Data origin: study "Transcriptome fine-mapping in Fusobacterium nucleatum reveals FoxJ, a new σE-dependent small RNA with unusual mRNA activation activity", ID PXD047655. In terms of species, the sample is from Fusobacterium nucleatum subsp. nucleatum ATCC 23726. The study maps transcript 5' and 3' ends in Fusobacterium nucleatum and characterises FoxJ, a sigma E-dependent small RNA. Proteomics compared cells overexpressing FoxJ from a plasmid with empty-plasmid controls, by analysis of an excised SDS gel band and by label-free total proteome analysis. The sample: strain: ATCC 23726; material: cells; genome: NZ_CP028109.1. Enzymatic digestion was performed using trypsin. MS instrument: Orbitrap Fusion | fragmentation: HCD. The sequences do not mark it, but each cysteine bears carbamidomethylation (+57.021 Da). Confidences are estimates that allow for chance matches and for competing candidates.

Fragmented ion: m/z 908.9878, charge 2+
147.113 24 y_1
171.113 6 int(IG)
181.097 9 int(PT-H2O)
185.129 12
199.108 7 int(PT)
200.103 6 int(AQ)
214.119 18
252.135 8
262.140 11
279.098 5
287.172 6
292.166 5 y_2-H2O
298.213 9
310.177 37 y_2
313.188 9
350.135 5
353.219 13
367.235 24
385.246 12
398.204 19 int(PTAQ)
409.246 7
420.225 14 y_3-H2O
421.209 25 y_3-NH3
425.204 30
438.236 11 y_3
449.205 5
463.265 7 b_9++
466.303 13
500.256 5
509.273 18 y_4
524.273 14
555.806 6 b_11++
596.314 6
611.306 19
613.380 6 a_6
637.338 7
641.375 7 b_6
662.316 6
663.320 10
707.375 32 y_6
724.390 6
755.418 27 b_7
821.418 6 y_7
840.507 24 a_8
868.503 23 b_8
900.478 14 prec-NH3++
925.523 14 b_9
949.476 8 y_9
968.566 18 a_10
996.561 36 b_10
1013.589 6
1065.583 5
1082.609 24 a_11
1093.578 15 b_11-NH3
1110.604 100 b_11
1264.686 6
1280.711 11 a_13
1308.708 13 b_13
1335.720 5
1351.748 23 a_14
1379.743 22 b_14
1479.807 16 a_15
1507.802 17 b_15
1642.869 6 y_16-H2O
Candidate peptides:
- RLSGNLNIGANPTAQYK [99%]
Modifications: none
Formula: C78H129N25O25
Mass error: +1.0 ppm
From protein: Outer membrane protein transport protein, Ompp1/FadL/TodX family (HMPREF0397_0080, D5RA45)
Precursor neutral mass: 1815.961 Da
Residues whose order the peaks leave open: R1-L6, P12-T13